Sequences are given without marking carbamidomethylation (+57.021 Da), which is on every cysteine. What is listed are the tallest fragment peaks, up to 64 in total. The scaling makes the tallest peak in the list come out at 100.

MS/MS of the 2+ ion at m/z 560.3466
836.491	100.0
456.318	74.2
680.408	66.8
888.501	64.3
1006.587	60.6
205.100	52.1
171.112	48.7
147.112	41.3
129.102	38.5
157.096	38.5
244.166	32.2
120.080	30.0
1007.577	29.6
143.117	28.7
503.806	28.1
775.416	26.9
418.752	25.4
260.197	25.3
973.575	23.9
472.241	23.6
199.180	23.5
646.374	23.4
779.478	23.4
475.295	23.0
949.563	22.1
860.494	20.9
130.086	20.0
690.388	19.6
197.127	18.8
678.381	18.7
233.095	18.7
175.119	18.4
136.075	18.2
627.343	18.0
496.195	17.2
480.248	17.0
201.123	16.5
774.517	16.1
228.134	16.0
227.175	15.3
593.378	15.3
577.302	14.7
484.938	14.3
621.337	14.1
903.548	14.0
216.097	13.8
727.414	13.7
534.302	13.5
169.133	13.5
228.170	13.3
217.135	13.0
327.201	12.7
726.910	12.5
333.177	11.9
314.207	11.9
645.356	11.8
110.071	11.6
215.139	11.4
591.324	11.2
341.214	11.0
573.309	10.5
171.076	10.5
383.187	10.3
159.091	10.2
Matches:
  IGLGVSHPVLK	99%
Mods: none
Chemical formula: C52H90N14O13
Theoretical neutral mass: 1118.6812 Da
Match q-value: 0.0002
Species: Homo sapiens
Observed mass: 1118.679 Da
Cleavage: one end was not made by the enzyme
Order not fixed by the main ion series: P8-V9
Fragment ions:
110.071  imm H
129.102  y1-H2O
130.086  y1-NH3
143.117  a2
147.112  y1
157.096  GV internal
169.133  PV-CO internal
171.112  b2
197.127  PV internal
228.134  GLG internal
260.197  y2
327.201  GLGV internal
341.214  b4
418.752  y8++
456.318  y4
475.295  y9++
503.806  y10++
593.378  y5
646.374  b7-H2O
680.408  y6
779.478  y7
836.491  y8
860.494  b9
973.575  b10
1006.587  y10

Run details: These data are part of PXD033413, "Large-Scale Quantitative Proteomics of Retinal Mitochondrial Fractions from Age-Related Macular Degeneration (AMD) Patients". The sample was taken from Homo sapiens. Experimental condition: material: retinal pigment epithelium, organelle-enriched fraction; clinical group: early AMD (Minnesota Grading System stage 2). The protease used was trypsin. Instrument | Orbitrap Fusion Lumos.